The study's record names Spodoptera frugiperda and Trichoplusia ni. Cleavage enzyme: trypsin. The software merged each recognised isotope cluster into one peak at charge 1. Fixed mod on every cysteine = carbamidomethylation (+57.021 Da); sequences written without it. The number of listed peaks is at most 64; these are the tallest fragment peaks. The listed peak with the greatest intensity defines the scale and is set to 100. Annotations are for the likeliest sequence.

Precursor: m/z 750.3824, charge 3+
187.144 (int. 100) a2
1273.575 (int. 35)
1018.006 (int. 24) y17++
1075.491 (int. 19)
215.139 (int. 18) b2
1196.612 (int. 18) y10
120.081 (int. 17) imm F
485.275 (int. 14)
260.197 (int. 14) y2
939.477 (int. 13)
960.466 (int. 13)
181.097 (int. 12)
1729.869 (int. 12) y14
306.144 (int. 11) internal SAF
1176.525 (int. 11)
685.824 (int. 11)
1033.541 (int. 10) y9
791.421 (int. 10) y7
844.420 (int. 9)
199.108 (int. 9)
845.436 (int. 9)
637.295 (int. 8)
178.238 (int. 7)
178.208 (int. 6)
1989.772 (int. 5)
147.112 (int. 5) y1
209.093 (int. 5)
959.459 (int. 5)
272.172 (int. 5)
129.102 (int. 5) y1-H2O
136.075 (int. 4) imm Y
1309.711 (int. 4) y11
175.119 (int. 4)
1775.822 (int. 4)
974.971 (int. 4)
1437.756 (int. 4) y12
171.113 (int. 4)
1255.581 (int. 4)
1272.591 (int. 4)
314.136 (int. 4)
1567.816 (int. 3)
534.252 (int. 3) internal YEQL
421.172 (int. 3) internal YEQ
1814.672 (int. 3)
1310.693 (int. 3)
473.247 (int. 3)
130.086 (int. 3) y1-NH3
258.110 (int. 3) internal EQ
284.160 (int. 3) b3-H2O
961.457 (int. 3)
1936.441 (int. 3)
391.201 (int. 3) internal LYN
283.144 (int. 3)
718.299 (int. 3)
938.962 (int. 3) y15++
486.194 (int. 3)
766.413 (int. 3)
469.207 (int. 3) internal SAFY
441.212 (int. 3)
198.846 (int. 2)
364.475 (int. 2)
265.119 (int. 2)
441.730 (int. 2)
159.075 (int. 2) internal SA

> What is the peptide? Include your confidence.
TISAFYEQLYNKSLESDLK (near certain, 99%)

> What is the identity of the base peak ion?
The signal at m/z 187.144 is annotated a2: the first 2 residues (TI), charge 1+, minus CO.